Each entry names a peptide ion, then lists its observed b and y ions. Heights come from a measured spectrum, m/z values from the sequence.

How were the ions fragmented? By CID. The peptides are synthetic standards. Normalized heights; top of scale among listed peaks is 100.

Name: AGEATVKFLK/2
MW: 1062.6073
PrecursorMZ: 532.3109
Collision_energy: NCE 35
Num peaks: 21
258.108 34 b(3)
260.197 14 y(2)
317.718 1 y(5)++
329.146 15 b(4)
368.242 4 y(6)++
402.716 2 b(8)++
403.760 45 y(7)++
407.265 43 y(3)
430.193 12 b(5)
459.258 51 b(9)++
468.282 51 y(8)++
496.792 100 y(9)++
535.360 2 y(4)
634.429 51 y(5)
657.357 6 b(7)
735.476 95 y(6)
804.425 29 b(8)
806.513 78 y(7)
917.509 74 b(9)
935.556 18 y(8)
992.578 2 y(9)

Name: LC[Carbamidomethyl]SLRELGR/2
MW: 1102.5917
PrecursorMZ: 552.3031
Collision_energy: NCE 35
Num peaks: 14
175.119 45 y(1)
232.140 15 y(2)
274.122 20 b(2)
345.224 100 y(3)
361.154 10 b(3)
372.230 15 y(6)++
415.746 45 y(7)++
474.267 50 y(4)
495.761 25 y(8)++
630.368 30 y(5)
759.382 90 b(6)
830.484 10 y(7)
872.466 25 b(7)
929.487 90 b(8)

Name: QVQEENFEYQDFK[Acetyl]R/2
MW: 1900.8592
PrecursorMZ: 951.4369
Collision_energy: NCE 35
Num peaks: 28
345.224 10 y(2)
356.193 4 b(3)
485.235 4 b(4)
492.293 28 y(3)
607.320 66 y(4)
614.278 6 b(5)
644.801 1 y(9)++
709.323 1 y(10)++
728.321 6 b(6)
735.378 62 y(5)
773.844 4 y(11)++
837.873 43 y(12)++
864.381 1 b(13)++
875.389 8 b(7)
887.408 6 y(13)++
898.442 100 y(6)
1004.432 13 b(8)
1027.484 78 y(7)
1167.495 14 b(9)
1174.553 47 y(8)
1288.596 60 y(9)
1295.554 16 b(10)
1410.581 8 b(11)
1417.638 26 y(10)
1546.681 17 y(11)
1557.649 5 b(12)
1674.740 11 y(12)
1727.755 9 b(13)

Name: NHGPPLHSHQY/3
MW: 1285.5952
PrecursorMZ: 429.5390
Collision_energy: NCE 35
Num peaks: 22
155.069 1 b(3)++
182.081 13 y(1)
224.103 3 y(3)++
252.109 81 b(2)
309.131 13 b(3)
310.140 24 y(2)
336.148 39 y(5)++
377.193 19 b(7)++
392.690 4 y(6)++
406.183 20 b(4)
420.709 19 b(8)++
447.199 4 y(3)
489.239 96 b(9)++
503.236 3 b(5)
518.254 100 y(9)++
534.231 24 y(4)
553.268 24 b(10)++
616.320 16 b(6)
671.290 17 y(5)
753.379 3 b(7)
784.374 1 y(6)
881.426 4 y(7)

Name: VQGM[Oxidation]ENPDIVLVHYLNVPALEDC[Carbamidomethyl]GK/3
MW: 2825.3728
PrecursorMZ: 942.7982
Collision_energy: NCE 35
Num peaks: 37
364.165 2 y(3)
445.208 2 y(8)++
479.192 2 y(4)
561.234 2 b(5)
608.234 1 y(5)
675.277 3 b(6)
689.837 2 y(12)++
721.319 1 y(6)
724.864 4 b(13)++
758.367 7 y(13)++
792.356 2 y(7)
806.395 5 b(14)++
807.901 3 y(14)++
862.937 3 b(15)++
864.443 9 y(15)++
887.356 4 b(8)
889.408 28 y(8)
919.959 3 b(16)++
969.493 7 b(17)++
970.519 7 y(17)++
988.477 3 y(9)
1000.440 3 b(9)
1028.033 2 y(18)++
1053.538 1 b(19)++
1076.559 36 y(19)++
1099.509 4 b(10)
1102.520 8 y(10)
1133.580 18 y(20)++
1198.102 14 y(21)++
1212.593 1 b(11)
1215.604 7 y(11)
1271.620 6 y(22)++
1300.130 100 y(23)++
1311.661 2 b(12)
1340.641 1 b(24)++
1378.667 5 y(12)
1515.726 3 y(13)

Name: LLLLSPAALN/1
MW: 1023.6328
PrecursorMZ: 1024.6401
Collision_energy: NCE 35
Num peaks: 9
485.272 45 y(5)
540.376 3 b(5)
572.304 27 y(6)
637.428 3 b(6)
685.388 6 y(7)
708.465 12 b(7)
779.503 100 b(8)
798.472 13 y(8)
892.587 84 b(9)

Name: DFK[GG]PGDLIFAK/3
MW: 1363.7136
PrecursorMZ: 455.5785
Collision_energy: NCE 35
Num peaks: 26
218.150 2 y(2)
239.655 3 y(4)++
253.124 5 b(3)++
263.103 10 b(2)
296.197 6 y(5)++
301.650 2 b(4)++
330.161 2 b(5)++
353.710 3 y(6)++
365.218 28 y(3)
382.221 1 y(7)++
387.674 6 b(6)++
430.747 100 y(8)++
444.217 17 b(7)++
478.302 33 y(4)
500.759 9 b(8)++
505.241 33 b(3)
551.816 41 y(9)++
574.293 2 b(9)++
591.386 8 y(5)
625.351 5 y(10)++
659.315 2 b(5)
706.413 3 y(6)
763.435 3 y(7)
774.342 4 b(6)
860.488 3 y(8)
887.426 4 b(7)

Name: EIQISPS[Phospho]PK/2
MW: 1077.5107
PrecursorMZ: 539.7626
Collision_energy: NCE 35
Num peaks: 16
243.134 5 b(2)
244.166 6 y(2)
298.128 2 y(5)++
371.193 9 b(3)
411.164 14 y(3)
418.699 12 y(7)++
475.241 16 y(8)++
484.277 9 b(4)
508.217 37 y(4)
571.309 5 b(5)
595.249 100 y(5)
708.333 23 y(6)
835.360 2 b(7)
836.391 6 y(7)
932.412 4 b(8)
949.475 3 y(8)

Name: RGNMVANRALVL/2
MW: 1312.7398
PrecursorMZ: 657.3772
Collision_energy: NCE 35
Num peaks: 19
231.170 9 y(2)
428.274 4 y(8)++
450.235 74 b(8)++
459.213 13 b(4)
485.754 17 b(9)++
542.296 74 b(10)++
558.282 30 b(5)
571.393 13 y(5)
579.327 9 y(11)++
591.830 100 b(11)++
629.319 35 b(6)
685.436 9 y(6)
743.362 17 b(7)
756.473 22 y(7)
855.541 22 y(8)
986.582 13 y(9)
1083.584 9 b(10)
1100.625 9 y(10)
1157.646 30 y(11)

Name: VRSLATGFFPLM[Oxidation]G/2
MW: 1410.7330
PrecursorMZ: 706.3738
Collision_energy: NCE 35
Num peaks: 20
223.075 4 y(2)
336.159 1 y(3)
416.737 5 b(8)++
433.212 59 y(4)
456.293 3 b(4)
527.330 9 b(5)
538.798 2 b(10)++
580.280 27 y(5)
595.340 4 b(11)++
628.378 14 b(6)
656.840 2 y(12)++
668.858 27 b(12)++
685.399 8 b(7)
784.370 4 y(7)
832.468 29 b(8)
885.417 7 y(8)
956.455 3 y(9)
979.536 100 b(9)
1156.571 2 y(11)
1189.673 11 b(11)

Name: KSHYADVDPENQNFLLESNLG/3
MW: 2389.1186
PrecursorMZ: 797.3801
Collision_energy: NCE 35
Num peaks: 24
390.198 2 y(4)
401.198 3 b(7)++
458.712 26 b(8)++
519.241 2 y(5)
571.759 9 b(10)++
587.294 3 b(5)
628.781 7 b(11)++
632.325 5 y(6)
692.810 12 b(12)++
702.321 7 b(6)
745.409 10 y(7)
749.831 5 b(13)++
823.366 12 b(14)++
879.908 24 b(15)++
892.477 2 y(8)
916.416 12 b(8)
936.450 33 b(16)++
1000.971 34 b(17)++
1006.520 2 y(9)
1044.487 10 b(18)++
1101.509 100 b(19)++
1131.519 2 y(20)++
1248.622 2 y(11)
1474.717 5 y(13)

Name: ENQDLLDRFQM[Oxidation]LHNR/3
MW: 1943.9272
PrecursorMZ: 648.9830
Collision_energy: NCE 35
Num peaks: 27
213.614 2 y(3)++
244.093 5 b(2)
289.162 7 y(2)
343.674 4 y(5)++
372.151 4 b(3)
407.703 4 y(6)++
426.221 14 y(3)
481.237 5 y(7)++
487.178 11 b(4)
539.305 9 y(4)
559.288 51 y(8)++
566.275 7 b(9)++
600.262 9 b(5)
616.801 75 y(9)++
630.304 16 b(10)++
673.343 100 y(10)++
686.340 14 y(5)
703.822 4 b(11)++
713.346 4 b(6)
729.885 65 y(11)++
787.399 68 y(12)++
814.399 9 y(6)
828.373 7 b(7)
851.428 47 y(13)++
885.915 5 b(14)++
908.450 7 y(14)++
961.467 5 y(7)